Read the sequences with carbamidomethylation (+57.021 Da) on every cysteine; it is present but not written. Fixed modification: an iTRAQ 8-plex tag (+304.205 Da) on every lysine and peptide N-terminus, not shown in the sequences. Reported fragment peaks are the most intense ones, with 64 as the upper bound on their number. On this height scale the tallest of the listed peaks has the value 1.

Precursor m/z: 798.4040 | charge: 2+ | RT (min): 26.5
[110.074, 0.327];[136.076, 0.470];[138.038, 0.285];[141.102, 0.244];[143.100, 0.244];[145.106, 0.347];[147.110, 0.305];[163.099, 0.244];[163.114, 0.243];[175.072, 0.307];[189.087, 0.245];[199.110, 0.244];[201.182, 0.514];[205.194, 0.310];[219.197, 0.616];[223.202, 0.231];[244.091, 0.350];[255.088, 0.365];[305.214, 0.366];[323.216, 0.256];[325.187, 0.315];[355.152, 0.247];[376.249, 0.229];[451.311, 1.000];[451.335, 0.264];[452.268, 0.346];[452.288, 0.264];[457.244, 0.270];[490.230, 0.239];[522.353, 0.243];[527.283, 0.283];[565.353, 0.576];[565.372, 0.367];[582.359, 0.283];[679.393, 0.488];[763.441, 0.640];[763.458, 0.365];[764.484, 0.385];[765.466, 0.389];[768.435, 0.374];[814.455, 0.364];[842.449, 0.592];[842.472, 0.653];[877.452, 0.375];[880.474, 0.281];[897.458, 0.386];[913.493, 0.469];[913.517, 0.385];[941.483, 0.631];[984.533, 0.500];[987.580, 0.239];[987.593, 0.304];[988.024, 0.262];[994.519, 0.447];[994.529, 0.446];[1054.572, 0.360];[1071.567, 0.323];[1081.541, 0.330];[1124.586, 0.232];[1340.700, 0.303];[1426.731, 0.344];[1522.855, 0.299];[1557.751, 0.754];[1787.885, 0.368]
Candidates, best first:
#1 FLGGYAASASSSSS - 0.90
Chemical formula: C62[13C]7H106N17[15N]O25 | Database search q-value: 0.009 | Protein: Riboflavin synthase (Ahy_B06g082298, A0A444YN55) | Neutral mass: 1594.793 Da
Annotated peaks: immonium Y = 136.076, y(2)-H2O = 175.072, tag ion = 305.214, b(1) = 452.288, b(2) = 565.372, b(5) = 842.472, b(6) = 913.517, b(7) = 984.533, b(8) = 1071.567, b(9)-H2O = 1124.586

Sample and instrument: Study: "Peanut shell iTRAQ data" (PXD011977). This one is from Arachis hypogaea. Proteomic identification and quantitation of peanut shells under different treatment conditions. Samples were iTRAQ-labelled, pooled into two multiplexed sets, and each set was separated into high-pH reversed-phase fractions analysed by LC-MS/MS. Sample conditions: run type: fraction series; material: shell; extract: high-pH reversed-phase peptide fraction; itraq channels: mixed treatment conditions. Digestion: trypsin. Run on TripleTOF 5600.